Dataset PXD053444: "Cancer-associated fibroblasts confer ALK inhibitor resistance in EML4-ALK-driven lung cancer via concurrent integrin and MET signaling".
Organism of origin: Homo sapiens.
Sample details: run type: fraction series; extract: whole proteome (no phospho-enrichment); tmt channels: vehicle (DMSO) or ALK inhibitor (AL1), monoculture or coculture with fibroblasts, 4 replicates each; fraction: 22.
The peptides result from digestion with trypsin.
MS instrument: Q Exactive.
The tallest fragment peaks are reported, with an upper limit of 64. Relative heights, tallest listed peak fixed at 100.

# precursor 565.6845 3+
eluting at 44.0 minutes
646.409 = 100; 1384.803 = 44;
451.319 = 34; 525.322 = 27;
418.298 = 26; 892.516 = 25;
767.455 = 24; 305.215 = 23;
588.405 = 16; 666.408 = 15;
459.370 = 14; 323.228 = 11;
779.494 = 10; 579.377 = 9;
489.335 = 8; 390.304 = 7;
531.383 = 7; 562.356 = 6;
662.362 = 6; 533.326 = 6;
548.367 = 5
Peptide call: (tmtpro)-ILDNRISQK(tmtpro), 99%
Precursor mass error: -1.1 ppm
Matched intensity: 62%
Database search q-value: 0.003
Protein's organism: Homo sapiens
Neutral mass: 1694.032 Da
Ions assigned:
646.409 = 100 b3; 1384.803 = 44 n/a;
451.319 = 34 y1; 525.322 = 27 y6++;
418.298 = 26 b1; 892.516 = 25 n/a;
767.455 = 24 n/a; 305.215 = 23 intact tag;
588.405 = 16 n/a; 666.408 = 15 y3;
459.370 = 14 n/a; 323.228 = 11 n/a;
779.494 = 10 y4; 579.377 = 9 y2;
489.335 = 8 n/a; 390.304 = 7 a1;
531.383 = 7 b2; 562.356 = 6 y2-NH3;
662.362 = 6 n/a; 533.326 = 6 n/a;
548.367 = 5 n/a